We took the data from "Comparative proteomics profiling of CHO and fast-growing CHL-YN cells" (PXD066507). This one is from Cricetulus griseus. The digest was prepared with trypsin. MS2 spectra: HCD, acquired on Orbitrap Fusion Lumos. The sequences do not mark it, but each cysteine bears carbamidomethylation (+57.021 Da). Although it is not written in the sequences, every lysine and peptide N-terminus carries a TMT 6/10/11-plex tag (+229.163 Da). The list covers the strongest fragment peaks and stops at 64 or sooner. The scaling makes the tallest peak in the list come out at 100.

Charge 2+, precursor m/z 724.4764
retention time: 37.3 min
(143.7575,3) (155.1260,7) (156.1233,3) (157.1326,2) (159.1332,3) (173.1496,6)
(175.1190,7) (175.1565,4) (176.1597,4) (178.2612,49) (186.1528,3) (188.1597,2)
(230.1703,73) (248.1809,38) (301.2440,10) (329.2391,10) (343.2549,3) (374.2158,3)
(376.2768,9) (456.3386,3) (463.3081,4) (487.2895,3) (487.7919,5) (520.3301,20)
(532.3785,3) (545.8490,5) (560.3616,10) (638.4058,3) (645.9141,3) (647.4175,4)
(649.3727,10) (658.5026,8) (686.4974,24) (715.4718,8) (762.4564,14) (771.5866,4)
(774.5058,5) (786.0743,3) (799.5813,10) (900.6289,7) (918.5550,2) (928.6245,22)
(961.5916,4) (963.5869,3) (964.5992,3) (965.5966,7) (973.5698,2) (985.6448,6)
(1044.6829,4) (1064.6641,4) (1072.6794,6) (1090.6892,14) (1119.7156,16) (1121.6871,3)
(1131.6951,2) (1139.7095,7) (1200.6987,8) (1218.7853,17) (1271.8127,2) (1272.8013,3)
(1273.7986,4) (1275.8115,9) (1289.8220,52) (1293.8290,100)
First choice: VKLEGSK
Match confidence: 99%
Other contenders: none
Modifications: only the fixed ones; Molecular formula: C57[13C]12H121N12[15N]3O17; Mass error: +0.3 ppm; Bond coverage: 6 of 6; Source protein: Protein RCC2 (Rcc2, A0A3L7I8Y1); Position in protein: 93-99; Taxon: Cricetulus griseus; Measured neutral mass: 1446.938 Da; Residues whose order the peaks leave open: none
Peaks accounted for: y1 = 376.2768, y2 = 463.3081, y3 = 520.3301, y4 = 649.3727, y5 = 762.4564, y6 = 1119.7156, y6²⁺ = 560.3616, b1 = 329.2391, b2 = 686.4974, b3 = 799.5813, b4 = 928.6245, b5 = 985.6448, b6 = 1072.6794, a1 = 301.2440, a2 = 658.5026, a3 = 771.5866, a4 = 900.6289, a6 = 1044.6829, precursor-H2O²⁺ = 715.4718, cleaved tag = 230.1703